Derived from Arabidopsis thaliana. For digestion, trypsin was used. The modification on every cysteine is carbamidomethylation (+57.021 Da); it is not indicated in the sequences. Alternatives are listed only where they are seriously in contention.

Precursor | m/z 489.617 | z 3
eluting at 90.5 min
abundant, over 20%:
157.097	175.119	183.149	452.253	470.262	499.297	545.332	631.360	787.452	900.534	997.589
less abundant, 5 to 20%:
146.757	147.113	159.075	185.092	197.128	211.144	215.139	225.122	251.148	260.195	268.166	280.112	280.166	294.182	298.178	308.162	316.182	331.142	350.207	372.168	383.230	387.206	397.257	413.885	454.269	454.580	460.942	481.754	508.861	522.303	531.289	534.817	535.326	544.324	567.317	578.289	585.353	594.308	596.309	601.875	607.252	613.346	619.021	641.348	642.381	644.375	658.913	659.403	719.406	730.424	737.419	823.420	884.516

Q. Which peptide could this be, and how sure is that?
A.
1. SPLTAPLGVSFHLK (prob. 0.98)

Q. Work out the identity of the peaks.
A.
mz,ion
147.113,y1 +K
260.195,y2 +L
397.257,y3 +H
544.324,y4 +F
631.360,y5 +S
316.182,y5++
730.424,y6 +V
787.452,y7 +G
900.534,y8 +L
997.589,y9 +P
499.297,y9++
534.817,y10++ +A
185.092,b2 +SP
298.178,b3 +L
470.262,b5 +TA
567.317,b6 +P
737.419,b8 +LG
613.346,y5-H2O
280.166,b3-H2O
452.253,b5-H2O
719.406,b8-H2O
157.097,a2
183.149,internal-PL-CO
197.128,internal-LT-H2O
211.144,internal-PL
215.139,internal-LT
268.166,internal-PLG
372.168,internal-SFH
383.230,internal-PLTA
454.269,internal-PLGVS

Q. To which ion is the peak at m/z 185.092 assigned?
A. m/z 185.092 represents b2, namely the first 2 residues (SP), charge 1+.

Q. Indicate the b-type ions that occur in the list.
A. b2, b3, b5, b6 and b8.

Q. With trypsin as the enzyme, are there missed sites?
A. No.